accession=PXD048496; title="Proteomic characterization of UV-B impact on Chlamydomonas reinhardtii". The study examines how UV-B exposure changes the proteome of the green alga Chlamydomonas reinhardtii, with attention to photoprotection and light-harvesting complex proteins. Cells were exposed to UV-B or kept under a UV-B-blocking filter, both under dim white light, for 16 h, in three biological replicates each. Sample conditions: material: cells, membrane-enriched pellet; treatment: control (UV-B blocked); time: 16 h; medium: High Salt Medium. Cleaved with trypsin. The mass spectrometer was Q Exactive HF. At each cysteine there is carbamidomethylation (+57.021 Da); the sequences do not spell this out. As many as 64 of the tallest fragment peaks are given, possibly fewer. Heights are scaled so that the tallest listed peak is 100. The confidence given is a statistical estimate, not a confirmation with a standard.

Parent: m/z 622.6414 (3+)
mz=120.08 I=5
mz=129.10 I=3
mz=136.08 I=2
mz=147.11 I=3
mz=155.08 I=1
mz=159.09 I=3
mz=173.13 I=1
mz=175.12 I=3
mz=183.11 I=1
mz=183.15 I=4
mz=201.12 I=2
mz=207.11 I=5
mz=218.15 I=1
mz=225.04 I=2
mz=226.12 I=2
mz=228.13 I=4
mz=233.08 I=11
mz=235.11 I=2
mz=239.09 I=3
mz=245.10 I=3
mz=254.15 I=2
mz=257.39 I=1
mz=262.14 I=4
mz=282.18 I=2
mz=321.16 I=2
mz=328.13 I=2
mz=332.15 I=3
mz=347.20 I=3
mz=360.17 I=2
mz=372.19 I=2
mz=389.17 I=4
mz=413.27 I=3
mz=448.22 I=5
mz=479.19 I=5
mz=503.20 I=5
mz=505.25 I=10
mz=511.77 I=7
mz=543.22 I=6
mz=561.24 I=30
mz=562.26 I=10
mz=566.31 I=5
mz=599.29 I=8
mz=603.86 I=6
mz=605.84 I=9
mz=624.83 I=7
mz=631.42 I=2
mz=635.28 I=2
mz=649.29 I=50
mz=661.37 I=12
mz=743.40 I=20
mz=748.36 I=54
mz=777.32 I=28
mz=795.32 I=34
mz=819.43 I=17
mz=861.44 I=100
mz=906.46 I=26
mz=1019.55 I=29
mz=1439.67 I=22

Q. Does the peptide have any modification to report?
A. Yes. Present: oxidation on M4.

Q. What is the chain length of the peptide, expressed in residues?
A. Number of residues: 17.

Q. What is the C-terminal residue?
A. Lysine (K)

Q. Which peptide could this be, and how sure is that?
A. FSPM(+15.99)TTNPIIVSGGWDK
How sure: 0.99

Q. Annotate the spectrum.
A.
ion	m/z
F immonium	120.08
y1-H2O	129.10
y1	147.11
W immonium	159.09
a2	207.11
b2	235.11
internal PM(+15.99)	245.10
y2	262.14
y3	448.22
b4	479.19
y4	505.25
internal PM(+15.99)TTN	561.24
y5	562.26
y6	649.29
y7	748.36
b7-H2O	777.32
b7	795.32
y8	861.44

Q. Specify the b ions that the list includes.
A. b2, b4 and b7.

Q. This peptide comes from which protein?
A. Small ribosomal subunit protein RACK1 (GBLP, P25387), residues 158 to 174; the same sequence is also encoded elsewhere (other genes: 1).

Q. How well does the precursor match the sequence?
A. Calc. m/z 622.6416, error -0.3 ppm.

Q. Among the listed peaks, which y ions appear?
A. y1, y2, y3, y4, y5, y6, y7 and y8.